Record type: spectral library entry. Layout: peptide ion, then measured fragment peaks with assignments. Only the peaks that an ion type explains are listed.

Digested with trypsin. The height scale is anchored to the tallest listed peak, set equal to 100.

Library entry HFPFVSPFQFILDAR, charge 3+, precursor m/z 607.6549
158.093 3 y(1)-NH3
169.097 1 int. VS-H2O
175.119 8 y(1)
187.108 2 int. VS
217.134 29 int. FP-CO
229.130 3 y(2)-NH3
245.129 18 int. FP
246.156 85 y(2)
248.139 2 int. FQ-CO
257.140 26 a(2)
276.134 7 int. FQ
285.135 56 b(2)
332.160 3 int. SPF
344.157 3 y(3)-NH3
344.197 5 int. PFV
361.184 19 y(3)
373.188 27 int. PFQ
392.197 1 int. FPF
397.705 1 b(7)-H2O++
431.231 7 int. PFVS
457.240 1 y(4)-NH3
460.218 6 int. SPFQ
474.268 45 y(4)
501.261 3 a(4)
529.256 21 b(4)
587.352 49 y(5)
600.330 4 a(5)
628.326 24 b(5)
675.349 2 int. PFVSPF
687.360 3 a(6)
697.347 78 b(6)-H2O
715.357 47 b(6)
734.420 100 y(6)
844.468 7 y(7)-H2O
845.457 19 y(7)-NH3
862.480 48 y(7)
959.477 14 b(8)
1009.548 19 y(8)
1087.543 18 b(9)
1106.594 14 y(9)
1193.630 1 y(10)
1234.606 9 b(10)
How sure: almost certain, 99%